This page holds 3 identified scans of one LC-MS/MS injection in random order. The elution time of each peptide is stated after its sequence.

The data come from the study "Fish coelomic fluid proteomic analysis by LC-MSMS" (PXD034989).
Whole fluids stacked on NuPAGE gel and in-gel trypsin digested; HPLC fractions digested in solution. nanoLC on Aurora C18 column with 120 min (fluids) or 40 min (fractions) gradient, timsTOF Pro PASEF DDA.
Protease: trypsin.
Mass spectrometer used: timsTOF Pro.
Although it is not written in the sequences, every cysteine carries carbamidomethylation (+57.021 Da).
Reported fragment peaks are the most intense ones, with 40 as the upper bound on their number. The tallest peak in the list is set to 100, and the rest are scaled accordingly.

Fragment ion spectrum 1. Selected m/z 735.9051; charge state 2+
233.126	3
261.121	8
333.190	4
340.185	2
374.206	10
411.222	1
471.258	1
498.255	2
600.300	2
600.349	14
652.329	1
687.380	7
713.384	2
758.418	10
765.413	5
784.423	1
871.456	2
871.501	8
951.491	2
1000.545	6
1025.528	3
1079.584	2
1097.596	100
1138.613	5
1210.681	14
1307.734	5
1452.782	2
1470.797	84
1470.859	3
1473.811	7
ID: YPIPEIASPGIWK (confidence 0.99)
Annotation:
233.126	3	a2
261.121	8	b2
333.190	4	y2
340.185	2	IPE internal
374.206	10	b3
411.222	1	PEIA internal
471.258	1	b4
498.255	2	PEIAS internal
600.300	2	b5
600.349	14	y5
652.329	1	?
687.380	7	y6
713.384	2	b6
758.418	10	y7
765.413	5	?
784.423	1	b7
871.456	2	b8
871.501	8	y8
951.491	2	?
1000.545	6	y9
1025.528	3	b10
1079.584	2	y10-H2O
1097.596	100	y10
1138.613	5	b11
1210.681	14	y11
1307.734	5	y12
1452.782	2	?
1470.797	84	prec
1470.859	3	?
1473.811	7	?
RT: 77.9 min

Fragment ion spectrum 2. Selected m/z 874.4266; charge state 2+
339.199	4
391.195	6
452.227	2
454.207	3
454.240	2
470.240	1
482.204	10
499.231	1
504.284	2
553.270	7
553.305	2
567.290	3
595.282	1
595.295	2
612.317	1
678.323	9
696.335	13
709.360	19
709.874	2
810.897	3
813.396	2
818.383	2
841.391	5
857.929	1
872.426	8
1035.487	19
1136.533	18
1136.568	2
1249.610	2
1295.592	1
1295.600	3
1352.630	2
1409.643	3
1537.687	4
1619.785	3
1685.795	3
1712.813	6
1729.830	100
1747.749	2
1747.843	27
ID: QPLCLTYYGVTYNR (confidence 0.99)
Annotation:
339.199	4	b3
391.195	6	?
452.227	2	y3
454.207	3	?
454.240	2	?
470.240	1	?
482.204	10	b4-NH3
499.231	1	b4
504.284	2	?
553.270	7	y4
553.305	2	?
567.290	3	?
595.282	1	?
595.295	2	b5-NH3
612.317	1	b5
678.323	9	?
696.335	13	b6-NH3
709.360	19	y6
709.874	2	?
810.897	3	?
813.396	2	?
818.383	2	?
841.391	5	?
857.929	1	?
872.426	8	y7
1035.487	19	y8
1136.533	18	y9
1136.568	2	?
1249.610	2	y10
1295.592	1	?
1295.600	3	?
1352.630	2	?
1409.643	3	y11
1537.687	4	?
1619.785	3	y13
1685.795	3	?
1712.813	6	?
1729.830	100	?
1747.749	2	?
1747.843	27	prec
RT: 67.2 min

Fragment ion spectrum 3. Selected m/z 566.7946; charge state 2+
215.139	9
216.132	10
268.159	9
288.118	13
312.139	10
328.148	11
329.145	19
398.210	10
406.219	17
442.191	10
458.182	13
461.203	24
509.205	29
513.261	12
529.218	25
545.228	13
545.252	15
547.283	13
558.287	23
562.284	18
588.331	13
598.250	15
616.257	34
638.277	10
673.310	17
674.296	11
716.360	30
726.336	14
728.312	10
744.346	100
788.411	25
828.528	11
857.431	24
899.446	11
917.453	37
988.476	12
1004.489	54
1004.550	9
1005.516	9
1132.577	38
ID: KSEAEQAIEK (confidence 0.99)
Annotation:
215.139	9	?
216.132	10	b2
268.159	9	?
288.118	13	SEA internal
312.139	10	?
328.148	11	b3-NH3
329.145	19	AEQ internal
398.210	10	?
406.219	17	?
442.191	10	?
458.182	13	EAEQ internal
461.203	24	?
509.205	29	?
513.261	12	?
529.218	25	?
545.228	13	?
545.252	15	b5
547.283	13	?
558.287	23	?
562.284	18	?
588.331	13	y5
598.250	15	?
616.257	34	?
638.277	10	?
673.310	17	b6
674.296	11	?
716.360	30	?
726.336	14	b7-H2O
728.312	10	?
744.346	100	b7
788.411	25	y7
828.528	11	?
857.431	24	b8
899.446	11	y8-H2O
917.453	37	y8
988.476	12	?
1004.489	54	y9
1004.550	9	?
1005.516	9	?
1132.577	38	prec
RT: 1.0 min